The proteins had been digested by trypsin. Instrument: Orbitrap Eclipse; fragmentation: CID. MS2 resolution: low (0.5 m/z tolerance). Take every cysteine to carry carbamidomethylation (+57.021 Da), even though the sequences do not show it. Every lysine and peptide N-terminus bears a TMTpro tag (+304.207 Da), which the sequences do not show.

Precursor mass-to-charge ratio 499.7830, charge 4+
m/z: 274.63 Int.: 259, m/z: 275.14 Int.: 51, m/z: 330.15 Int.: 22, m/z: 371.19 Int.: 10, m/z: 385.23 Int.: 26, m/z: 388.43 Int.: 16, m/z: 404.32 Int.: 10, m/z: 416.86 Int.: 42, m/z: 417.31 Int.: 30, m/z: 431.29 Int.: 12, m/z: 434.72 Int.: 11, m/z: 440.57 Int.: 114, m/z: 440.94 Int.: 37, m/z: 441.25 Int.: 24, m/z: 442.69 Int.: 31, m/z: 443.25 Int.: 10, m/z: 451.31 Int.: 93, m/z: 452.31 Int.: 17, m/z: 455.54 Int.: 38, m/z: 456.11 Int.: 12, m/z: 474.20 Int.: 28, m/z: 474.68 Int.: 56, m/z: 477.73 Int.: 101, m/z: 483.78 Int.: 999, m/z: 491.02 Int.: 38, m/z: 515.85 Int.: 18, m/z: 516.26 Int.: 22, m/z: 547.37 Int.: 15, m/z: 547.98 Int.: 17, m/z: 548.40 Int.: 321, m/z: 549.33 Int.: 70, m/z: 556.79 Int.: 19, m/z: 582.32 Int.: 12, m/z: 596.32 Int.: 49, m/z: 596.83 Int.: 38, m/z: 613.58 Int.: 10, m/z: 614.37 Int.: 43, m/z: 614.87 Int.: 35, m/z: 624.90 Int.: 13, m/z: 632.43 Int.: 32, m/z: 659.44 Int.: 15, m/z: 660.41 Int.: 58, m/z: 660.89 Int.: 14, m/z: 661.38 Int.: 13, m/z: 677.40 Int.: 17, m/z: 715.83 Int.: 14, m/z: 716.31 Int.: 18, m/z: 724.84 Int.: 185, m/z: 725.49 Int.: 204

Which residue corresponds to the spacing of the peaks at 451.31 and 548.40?
With a residue mass of 97.05, proline (P) matches the gap of 97.09.

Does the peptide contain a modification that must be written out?
None to report.

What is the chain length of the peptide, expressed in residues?
13 residues long.

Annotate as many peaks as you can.
451.31: y1
548.40: y2
274.63: y2++
632.43: b3
596.32: b8++
440.57: b10+++
724.84: b11++
483.78: b11+++
477.73: b11-H2O+++
452.31: y1 isotope
549.33: y2 isotope

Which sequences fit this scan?
VIDHDGLHGAEPK, secure

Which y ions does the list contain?
y1 and y2.

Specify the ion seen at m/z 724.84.
m/z 724.84 corresponds to b11++, i.e. the first 11 residues (VIDHDGLHGAE), charge 2+.

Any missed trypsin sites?
None.

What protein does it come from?
DUF1080 domain-containing protein (J4032_30575, A0ABY3WVA6), residues 141 to 153 (not unique: other genes encoding it, 1).